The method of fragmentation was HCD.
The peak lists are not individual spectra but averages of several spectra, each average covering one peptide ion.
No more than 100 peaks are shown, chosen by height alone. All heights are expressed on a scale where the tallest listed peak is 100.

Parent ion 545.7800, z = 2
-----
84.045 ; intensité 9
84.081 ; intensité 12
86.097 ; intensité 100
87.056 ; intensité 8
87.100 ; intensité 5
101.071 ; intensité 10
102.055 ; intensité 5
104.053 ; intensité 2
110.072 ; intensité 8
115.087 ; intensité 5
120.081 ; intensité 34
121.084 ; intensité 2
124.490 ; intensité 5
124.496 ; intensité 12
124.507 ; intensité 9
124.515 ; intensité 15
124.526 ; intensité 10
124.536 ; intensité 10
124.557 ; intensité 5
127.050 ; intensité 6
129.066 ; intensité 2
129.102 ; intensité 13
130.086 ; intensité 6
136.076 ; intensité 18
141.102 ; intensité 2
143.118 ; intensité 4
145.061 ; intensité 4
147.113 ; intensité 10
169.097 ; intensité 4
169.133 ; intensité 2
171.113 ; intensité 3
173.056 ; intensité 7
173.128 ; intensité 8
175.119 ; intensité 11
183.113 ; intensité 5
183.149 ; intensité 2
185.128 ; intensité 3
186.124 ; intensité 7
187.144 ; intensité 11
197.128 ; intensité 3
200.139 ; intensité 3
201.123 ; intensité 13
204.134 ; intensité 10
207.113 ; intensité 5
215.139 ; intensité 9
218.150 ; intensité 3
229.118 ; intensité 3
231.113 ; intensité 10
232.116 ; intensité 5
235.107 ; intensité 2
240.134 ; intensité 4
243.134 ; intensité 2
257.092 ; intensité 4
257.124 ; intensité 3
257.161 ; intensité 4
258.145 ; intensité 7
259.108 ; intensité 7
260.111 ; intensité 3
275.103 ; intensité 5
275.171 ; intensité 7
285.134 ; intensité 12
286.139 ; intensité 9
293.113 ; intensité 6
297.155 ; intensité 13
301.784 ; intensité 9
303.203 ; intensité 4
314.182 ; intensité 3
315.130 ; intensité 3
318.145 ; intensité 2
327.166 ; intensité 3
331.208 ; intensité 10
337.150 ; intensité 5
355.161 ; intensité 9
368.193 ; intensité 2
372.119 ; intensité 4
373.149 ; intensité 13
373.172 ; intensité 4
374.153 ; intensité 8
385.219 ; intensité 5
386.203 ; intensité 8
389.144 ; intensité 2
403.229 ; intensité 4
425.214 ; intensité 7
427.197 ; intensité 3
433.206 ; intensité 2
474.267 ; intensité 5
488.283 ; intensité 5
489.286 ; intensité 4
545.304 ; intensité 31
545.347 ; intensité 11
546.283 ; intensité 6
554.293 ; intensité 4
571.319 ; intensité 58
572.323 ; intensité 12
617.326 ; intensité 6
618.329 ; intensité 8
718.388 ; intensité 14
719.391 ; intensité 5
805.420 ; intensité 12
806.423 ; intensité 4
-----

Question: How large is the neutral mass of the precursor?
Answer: By the relation M = (m/z − 1.00728) × 2, M is 1089.545 Da.

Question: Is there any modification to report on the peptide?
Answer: Modifications to report: none.

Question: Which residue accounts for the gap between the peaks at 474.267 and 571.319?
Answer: Here the gap is 97.052, a match for proline (P) with its residue mass of 97.053.

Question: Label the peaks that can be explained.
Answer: y(1) +K at 147.11 | y(2) +Q at 275.17 | y(3) +Q at 403.23 | y(4) +A at 474.27 | y(5) +P at 571.32 | y(6) +F at 718.39 | y(7) +S at 805.42 | b(2) +GD at 173.06 | b(4) +LS at 373.17 | y(1)-H2O at 129.10 | y(1)-NH3 at 130.09 | y(2)-H2O at 257.16 | y(3)-H2O at 385.22 | y(3)-NH3 at 386.20 | y(5)-NH3 at 554.29 | b(4)-H2O at 355.16 | a(2) at 145.06 | a(3) at 258.15 | int(PAQ) at 297.16 | int(PAQQ) at 425.21 | immonium Q-NH3 at 84.05 | immonium K-NH3 at 84.08 | immonium L/I at 86.10 | immonium Q at 101.07 | immonium F at 120.08 | immonium L/I iso1 at 87.10 | immonium F iso1 at 121.08 | y(5) iso1 at 572.32 | y(6) iso1 at 719.39 | y(7) iso1 at 806.42

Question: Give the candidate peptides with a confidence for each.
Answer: GDLSFPAQQK
Estimated confidence: high
Other contenders: nothing close

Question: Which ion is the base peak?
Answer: It is immonium L/I at m/z 86.097: the immonium ion of leucine or isoleucine.

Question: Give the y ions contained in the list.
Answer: y1, y2, y3, y4, y5, y6 and y7.

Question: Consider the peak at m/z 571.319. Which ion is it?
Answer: The signal at m/z 571.319 corresponds to y(5), namely the last 5 residues (PAQQK), charge 1+.

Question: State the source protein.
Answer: Probable zinc protease PqqL (pqqL, P31828), residues 553 to 562.